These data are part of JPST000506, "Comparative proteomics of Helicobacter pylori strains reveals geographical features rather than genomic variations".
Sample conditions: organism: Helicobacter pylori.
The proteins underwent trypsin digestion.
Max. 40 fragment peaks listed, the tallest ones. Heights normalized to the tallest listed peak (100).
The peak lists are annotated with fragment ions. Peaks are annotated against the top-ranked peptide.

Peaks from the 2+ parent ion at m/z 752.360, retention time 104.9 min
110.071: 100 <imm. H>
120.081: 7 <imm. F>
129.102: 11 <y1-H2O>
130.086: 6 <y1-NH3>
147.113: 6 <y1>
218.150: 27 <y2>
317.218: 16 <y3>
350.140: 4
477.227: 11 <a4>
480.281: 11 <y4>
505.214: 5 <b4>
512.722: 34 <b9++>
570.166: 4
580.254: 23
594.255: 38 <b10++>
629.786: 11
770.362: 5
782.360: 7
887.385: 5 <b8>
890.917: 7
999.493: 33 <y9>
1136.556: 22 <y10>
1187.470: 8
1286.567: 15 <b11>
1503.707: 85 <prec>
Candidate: YGFHGTSHHYVAK
Reliability: very strong
Mods: none; Monoisotopic mass: 1502.7055 Da; Explained intensity: 86%; Bond coverage: 7 of 12; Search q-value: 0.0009; Protein match: Acetate kinase (ackA, Q9ZKU5); Order not shown by the fragments: Y1-F3, G5-H8